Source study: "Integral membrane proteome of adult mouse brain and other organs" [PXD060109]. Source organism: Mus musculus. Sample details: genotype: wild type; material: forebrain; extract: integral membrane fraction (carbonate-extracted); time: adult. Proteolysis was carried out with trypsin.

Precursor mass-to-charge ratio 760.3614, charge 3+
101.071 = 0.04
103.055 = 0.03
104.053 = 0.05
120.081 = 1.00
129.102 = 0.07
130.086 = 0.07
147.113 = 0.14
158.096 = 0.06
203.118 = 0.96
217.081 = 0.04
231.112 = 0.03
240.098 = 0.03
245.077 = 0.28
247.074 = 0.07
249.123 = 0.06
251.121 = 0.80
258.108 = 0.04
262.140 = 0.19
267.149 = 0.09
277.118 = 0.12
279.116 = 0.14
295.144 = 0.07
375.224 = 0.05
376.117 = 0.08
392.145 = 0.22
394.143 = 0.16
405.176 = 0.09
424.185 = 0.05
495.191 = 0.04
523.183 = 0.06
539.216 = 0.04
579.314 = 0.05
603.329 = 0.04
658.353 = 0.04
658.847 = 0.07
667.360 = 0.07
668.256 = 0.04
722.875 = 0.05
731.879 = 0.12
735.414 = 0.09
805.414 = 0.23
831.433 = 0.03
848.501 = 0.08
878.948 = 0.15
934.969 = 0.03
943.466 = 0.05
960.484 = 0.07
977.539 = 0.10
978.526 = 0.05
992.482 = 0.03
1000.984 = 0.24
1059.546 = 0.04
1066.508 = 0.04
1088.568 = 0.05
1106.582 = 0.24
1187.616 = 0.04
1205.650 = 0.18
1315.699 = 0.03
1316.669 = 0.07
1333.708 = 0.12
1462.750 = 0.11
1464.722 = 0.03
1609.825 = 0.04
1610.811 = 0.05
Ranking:
- FMDEFFEQVEEIRGFIDK 99%
PTMs: none
Elemental formula: C105H151N23O32S
Calculated mass: 2278.0616 Da
Mass error: +0.3 ppm
Cleavages seen: 16 of 17
Matched peaks: 101.071 [immonium Q]; 104.053 [immonium M]; 120.081 [immonium F]; 129.102 [y1-H2O+]; 130.086 [y1-NH3+]; 147.113 [y1+]; 217.081 [internal DE-CO]; 240.098 [internal EQ-H2O]; 245.077 [internal DE]; 247.074 [internal MD]; 249.123 [internal EF-CO]; 251.121 [a2+]; 258.108 [internal EQ]; 262.140 [y2+]; 267.149 [internal FF-CO]; 277.118 [internal EF]; 279.116 [b2+]; 295.144 [internal FF]; 375.224 [y3+]; 376.117 [internal MDE]; 392.145 [internal DEF]; 394.143 [b3+]; 405.176 [internal FEQ]; 424.185 [internal EFF]; 495.191 [a4+]; 523.183 [b4+]; 539.216 [internal DEFF]; 579.314 [y5+]; 603.329 [y10++]; 658.353 [y11-H2O++]; 658.847 [y11-NH3++]; 667.360 [y11++]; 722.875 [y12-H2O++]; 731.879 [y12++]; 735.414 [y6+]; 805.414 [y13++]; 848.501 [y7+]; 878.948 [y14++]; 943.466 [y15++]; 977.539 [y8+]; 1000.984 [y16++]; 1066.508 [y17++]; 1088.568 [y9-H2O+]; 1106.582 [y9+]; 1205.650 [y10+]; 1315.699 [y11-H2O+]; 1333.708 [y11+]; 1462.750 [y12+]; 1609.825 [y13+]